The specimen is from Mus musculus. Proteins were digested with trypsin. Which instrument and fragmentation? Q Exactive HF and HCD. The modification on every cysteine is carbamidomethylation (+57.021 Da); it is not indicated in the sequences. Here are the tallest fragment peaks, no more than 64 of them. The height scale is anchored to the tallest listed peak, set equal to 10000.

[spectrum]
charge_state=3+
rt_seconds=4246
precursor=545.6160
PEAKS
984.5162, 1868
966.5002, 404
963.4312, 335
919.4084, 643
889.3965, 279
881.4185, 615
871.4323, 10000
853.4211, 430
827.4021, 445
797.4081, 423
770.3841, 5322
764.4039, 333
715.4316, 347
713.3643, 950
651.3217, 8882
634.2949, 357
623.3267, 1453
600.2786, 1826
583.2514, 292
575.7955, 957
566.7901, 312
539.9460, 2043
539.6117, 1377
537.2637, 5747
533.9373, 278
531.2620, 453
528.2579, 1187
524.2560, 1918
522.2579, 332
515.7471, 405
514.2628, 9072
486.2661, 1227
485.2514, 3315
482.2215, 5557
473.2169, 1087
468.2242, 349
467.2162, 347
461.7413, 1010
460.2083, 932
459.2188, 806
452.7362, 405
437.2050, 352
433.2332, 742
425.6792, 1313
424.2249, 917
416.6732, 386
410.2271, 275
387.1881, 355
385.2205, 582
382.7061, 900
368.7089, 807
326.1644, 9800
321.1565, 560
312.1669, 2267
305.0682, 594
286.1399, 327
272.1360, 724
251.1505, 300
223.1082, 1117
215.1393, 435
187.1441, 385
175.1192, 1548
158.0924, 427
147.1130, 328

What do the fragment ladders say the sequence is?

From precursor m/z 545.6160 and charge 3+, the neutral mass comes to 1633.826 Da.

Here is the y series, read from the C-terminus and starting from water plus a proton (19.018):
y1 175.1192: +156.1014 = R
y3 485.2514: +310.1322 = a gap that may be F + Y (this step gives no order)
y4 600.2786: +115.0272 = D
y5 713.3643: +113.0857 = L/I
y6 770.3841: +57.0198 = G
y7 871.4323: +101.0482 = T
y8 984.5162: +113.0839 = L/I
What is left from the last y ion to MH+: 650.32 = a gap that this step does not resolve

b ions read from the N-terminal end; the starting point is a proton (1.007):
b2 272.1360: +271.1287 = a gap that may be D + R (this step gives no order)
b3 385.2205: +113.0845 = L/I
b4 514.2628: +129.0423 = E
b5 651.3217: +137.0589 = H
b6 764.4039: +113.0822 = L/I

Partial sequence: <gap 271.1287>LEHLTGLD<gap 310.1322>R. L stands for leucine or isoleucine, which have the same mass.

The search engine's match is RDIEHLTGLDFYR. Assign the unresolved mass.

- RD: calculated 271.128, observed 271.1287
- FY: calculated 310.132, observed 310.1322
Peptide mass: 1633.821 Da (calculated).

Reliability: firm, 99%
Fragment ions:
mz,ion
871.4323,y7
326.1644,b5++
514.2628,b4
651.3217,b5
770.3841,y6
485.2514,y3
539.9460,precursor-H2O+++ isotope
984.5162,y8
600.2786,y4
175.1192,y1
623.3267,a5
539.6117,precursor-H2O+++
486.2661,a4
461.7413,b8++
575.7955,b10++
713.3643,y5
424.2249,b7-H2O++
382.7061,b6++
433.2332,b7++
272.1360,b2
385.2205,b3
321.1565,y2-NH3
215.1393,internal LT
853.4211,y7-H2O
158.0924,y1-NH3
452.7362,b8-H2O++
966.5002,y8-H2O
187.1441,internal LT-CO
634.2949,b5-NH3
387.1881,internal TGLD
468.2242,y3-NH3
764.4039,b6
286.1399,internal GLD
566.7901,b10-H2O++
251.1505,internal HL
583.2514,y4-NH3